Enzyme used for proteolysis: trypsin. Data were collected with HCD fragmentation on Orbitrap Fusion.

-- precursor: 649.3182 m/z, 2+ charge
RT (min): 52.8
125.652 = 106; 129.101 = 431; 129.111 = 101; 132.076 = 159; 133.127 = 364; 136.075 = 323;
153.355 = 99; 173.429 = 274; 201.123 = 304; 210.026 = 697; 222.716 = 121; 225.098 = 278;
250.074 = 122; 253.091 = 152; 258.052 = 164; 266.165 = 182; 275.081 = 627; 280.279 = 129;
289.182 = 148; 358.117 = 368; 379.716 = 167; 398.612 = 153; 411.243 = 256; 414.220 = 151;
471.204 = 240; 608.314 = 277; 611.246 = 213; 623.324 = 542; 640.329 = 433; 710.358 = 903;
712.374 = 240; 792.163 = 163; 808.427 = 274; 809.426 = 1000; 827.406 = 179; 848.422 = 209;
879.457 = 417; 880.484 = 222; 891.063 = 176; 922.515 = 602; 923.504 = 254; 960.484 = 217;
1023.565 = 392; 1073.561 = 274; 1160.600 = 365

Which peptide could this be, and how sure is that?
NC(cam)TIVSPDAGGAK(+8), 99%

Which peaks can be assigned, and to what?
y9 809.426
y8 710.358
b2 275.081
y10 922.515
y7 623.324
y11 1023.565
b3-H2O 358.117
y5 411.243
b4-H2O 471.204
b2-NH3 258.052

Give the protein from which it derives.
Ribose-phosphate pyrophosphokinase 1 (PRPS1, P60891), residues 164 to 176.

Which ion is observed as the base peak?
The peak at m/z 809.426 comes from y9, that is, the last 9 residues (VSPDAGGAK), charge 1+.